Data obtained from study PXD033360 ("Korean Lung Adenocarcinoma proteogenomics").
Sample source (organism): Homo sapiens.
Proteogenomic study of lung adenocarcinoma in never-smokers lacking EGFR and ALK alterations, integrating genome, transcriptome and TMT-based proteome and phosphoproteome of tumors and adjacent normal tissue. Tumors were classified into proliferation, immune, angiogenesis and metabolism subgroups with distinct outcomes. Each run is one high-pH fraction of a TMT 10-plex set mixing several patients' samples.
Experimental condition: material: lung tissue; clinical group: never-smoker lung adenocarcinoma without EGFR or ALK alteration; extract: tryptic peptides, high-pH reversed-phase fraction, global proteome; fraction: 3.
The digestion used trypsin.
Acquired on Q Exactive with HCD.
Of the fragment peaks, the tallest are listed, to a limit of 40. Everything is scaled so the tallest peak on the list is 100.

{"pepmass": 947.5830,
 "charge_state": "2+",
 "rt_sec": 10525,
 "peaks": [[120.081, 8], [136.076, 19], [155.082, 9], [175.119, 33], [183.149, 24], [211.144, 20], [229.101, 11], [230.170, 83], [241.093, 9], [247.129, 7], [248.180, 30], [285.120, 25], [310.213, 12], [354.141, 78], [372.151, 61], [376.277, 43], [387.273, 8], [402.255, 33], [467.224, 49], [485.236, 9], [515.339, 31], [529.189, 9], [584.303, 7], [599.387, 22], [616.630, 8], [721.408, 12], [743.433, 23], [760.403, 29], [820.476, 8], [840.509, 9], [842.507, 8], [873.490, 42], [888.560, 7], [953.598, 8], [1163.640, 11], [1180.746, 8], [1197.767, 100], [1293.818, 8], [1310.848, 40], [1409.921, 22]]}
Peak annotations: 376.277 = y1+, 888.560 = y5+, 1197.767 = y8+, 599.387 = y8++, 1310.848 = y9+, 1409.921 = y10+, 285.120 = b3+, 372.151 = b4+, 485.236 = b5+, 584.303 = b6+, 1180.746 = y8-NH3+, 1293.818 = y9-NH3+, 354.141 = b4-H2O+, 467.224 = b5-H2O+, 183.149 = internal LP-CO, 211.144 = internal LP, 310.213 = internal VLP, 230.170 = intact tag
Assignment: (ac)-AGNSLVLPIVLWGRK(tmt)
Probability correct: 90%
Mods: acetylation on the N-terminus and a TMT 6/10/11-plex tag on K15
Calculated mass: 1893.1403 Da
Precursor error: +5.9 ppm
Intensity explained: 63%
Cleavages seen: 7 of 14
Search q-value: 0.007
Source protein: WD repeat-containing protein 7 (WDR7, Q9Y4E6)
Location: 2-16
Organism: Homo sapiens
Neutral mass: 1893.151 Da
Order not fixed by the main ion series: A1-N3, P8-V10, L11-R14